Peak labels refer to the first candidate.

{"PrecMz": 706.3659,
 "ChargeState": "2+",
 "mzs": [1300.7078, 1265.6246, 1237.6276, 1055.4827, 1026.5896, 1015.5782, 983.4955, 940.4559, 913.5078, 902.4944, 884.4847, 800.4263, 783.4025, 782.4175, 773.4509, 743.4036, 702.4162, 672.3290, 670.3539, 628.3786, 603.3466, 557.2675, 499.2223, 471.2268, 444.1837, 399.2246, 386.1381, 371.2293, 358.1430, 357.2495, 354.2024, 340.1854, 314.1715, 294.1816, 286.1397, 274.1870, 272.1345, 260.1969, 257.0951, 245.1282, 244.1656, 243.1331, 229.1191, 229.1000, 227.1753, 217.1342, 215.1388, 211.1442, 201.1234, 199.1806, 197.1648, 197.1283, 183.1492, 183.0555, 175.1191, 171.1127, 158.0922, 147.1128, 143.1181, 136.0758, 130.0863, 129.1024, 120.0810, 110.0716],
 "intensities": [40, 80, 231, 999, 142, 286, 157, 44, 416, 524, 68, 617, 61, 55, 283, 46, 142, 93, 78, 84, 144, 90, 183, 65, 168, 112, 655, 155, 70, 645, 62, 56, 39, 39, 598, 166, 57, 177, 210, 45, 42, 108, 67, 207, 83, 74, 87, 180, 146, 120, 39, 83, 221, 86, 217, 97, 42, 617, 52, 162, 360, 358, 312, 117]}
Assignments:
147.1128	y1
260.1969	y2
357.2495	y3
628.3786	y5
743.4036	y6
800.4263	y7
913.5078	y8
1026.5896	y9
257.0951	b2
386.1381	b3
499.2223	b4
940.4559	b8
1055.4827	b9
1265.6246	b11
129.1024	y1-H2O
130.0863	y1-NH3
782.4175	y7-H2O
783.4025	y7-NH3
229.1000	a2
358.1430	a3
471.2268	a4
1237.6276	a11
143.1181	internal-LG-CO
171.1127	internal-LG
183.1492	internal-PL-CO
199.1806	internal-LL-CO
211.1442	internal-PL
215.1388	internal-LE-CO
227.1753	internal-LL
243.1331	internal-LE
272.1345	internal-DR
286.1397	internal-LGD
399.2246	internal-LLGD
444.1837	internal-GDRD
Peptide: C(pyrocam)LELLGDRDPLK
Confidence: 75%
Next best: other (prob. 25%)
Precursor neutral mass: 1410.717 Da

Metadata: Organisms in this study: Spodoptera frugiperda and Trichoplusia ni. Sample details: strain: Sf21; material: cells; extract: tryptic peptides, high pH reversed-phase prefractionated; method: MaxQuant Andromeda peak list, HCD FTMS. The digesting enzyme was trypsin. Peaks come from MaxQuant's processed lists, in which most multiply charged fragments are given as 1+.